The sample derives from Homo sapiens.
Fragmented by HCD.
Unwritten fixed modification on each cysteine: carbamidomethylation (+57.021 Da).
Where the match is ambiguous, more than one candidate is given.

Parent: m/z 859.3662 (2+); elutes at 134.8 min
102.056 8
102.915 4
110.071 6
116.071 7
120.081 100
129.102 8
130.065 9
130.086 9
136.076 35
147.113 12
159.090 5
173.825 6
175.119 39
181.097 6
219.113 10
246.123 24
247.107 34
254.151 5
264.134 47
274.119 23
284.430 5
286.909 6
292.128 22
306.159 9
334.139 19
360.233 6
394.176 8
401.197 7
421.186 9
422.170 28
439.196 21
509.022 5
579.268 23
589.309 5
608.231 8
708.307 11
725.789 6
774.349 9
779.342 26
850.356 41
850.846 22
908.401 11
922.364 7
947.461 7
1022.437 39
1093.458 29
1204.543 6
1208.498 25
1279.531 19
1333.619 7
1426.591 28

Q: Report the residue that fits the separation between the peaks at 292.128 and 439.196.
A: That is a gap of 147.068, so it matches phenylalanine (F) (residue mass 147.068).

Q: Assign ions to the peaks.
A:
* 102.056 = imm(E)
* 120.081 = imm(F)
* 136.076 = imm(Y)
* 159.090 = imm(W)
* 175.119 = y1
* 219.113 = int(FA)
* 264.134 = a2
* 274.119 = b2-H2O
* 292.128 = b2
* 306.159 = y2
* 334.139 = int(FAD)
* 421.186 = b3-H2O
* 422.170 = b3-NH3
* 439.196 = b3
* 579.268 = y4
* 608.231 = b5-NH3
* 708.307 = y5
* 779.342 = y6
* 850.356 = parent-H2O++
* 850.846 = parent-NH3++
* 908.401 = y7
* 922.364 = b8-NH3
* 1022.437 = y8
* 1093.458 = y9
* 1208.498 = y10
* 1279.531 = y11
* 1426.591 = y12

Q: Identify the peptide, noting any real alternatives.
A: QYFADANEAESWMR
Probability: 0.99

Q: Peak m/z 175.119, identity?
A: The ion observed at m/z 175.119 is y1. It represents the last residue (R), charge 1+.

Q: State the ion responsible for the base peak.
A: Peak m/z 120.081 -> imm(F): the immonium ion of phenylalanine.